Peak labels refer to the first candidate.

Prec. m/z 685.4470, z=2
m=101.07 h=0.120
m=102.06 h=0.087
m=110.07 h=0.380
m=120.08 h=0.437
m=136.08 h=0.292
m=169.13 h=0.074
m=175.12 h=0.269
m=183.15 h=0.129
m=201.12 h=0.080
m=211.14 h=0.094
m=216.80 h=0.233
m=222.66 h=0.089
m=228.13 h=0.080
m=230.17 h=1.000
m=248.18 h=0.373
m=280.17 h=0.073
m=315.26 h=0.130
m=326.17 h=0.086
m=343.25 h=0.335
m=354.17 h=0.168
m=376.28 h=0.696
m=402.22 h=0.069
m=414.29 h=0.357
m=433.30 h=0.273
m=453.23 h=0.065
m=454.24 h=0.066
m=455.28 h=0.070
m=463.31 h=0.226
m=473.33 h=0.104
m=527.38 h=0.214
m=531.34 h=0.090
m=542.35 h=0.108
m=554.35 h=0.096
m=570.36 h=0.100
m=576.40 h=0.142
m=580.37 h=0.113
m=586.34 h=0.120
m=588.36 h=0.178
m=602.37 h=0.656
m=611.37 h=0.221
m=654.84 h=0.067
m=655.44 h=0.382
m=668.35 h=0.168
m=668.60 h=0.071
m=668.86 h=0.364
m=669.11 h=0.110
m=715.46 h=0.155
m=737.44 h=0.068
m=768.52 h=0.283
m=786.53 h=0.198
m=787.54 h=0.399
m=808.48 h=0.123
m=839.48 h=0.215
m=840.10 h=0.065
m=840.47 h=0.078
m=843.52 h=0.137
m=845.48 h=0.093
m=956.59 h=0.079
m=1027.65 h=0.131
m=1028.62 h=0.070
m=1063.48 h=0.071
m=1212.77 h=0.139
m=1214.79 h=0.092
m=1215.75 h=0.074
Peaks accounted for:
101.07 imm Q
102.06 imm E
230.17 whole tag
315.26 a1
343.25 b1
376.28 y1
414.29 b2
527.38 b3
602.37 y3
655.44 b4
715.46 y4
768.52 b5
843.52 y5
956.59 y6
1027.65 y7
Putative IDs:
#1 [+229.1629]-LAIQLPEK[+229.1629] (near certain, 99%)
Modifications: a TMT 6/10/11-plex tag on the N-terminus and a TMT 6/10/11-plex tag on K8
Chemical formula: C58[13C]8H114N12[15N]2O16
Calculated monoisotopic mass: 1368.8746 Da
Explained intensity: 39%
Bond coverage: 6 of 7
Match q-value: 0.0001
Organism: Rattus norvegicus

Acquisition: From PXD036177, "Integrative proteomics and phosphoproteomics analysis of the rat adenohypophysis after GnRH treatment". The sample analysed here came from Rattus norvegicus. Experimental condition: material: adenohypophysis; multiplexed conditions: negative control and GnRH (gonadorelin) treated. Cleaved with trypsin. Fragmentation by HCD; spectra measured on Q Exactive HF.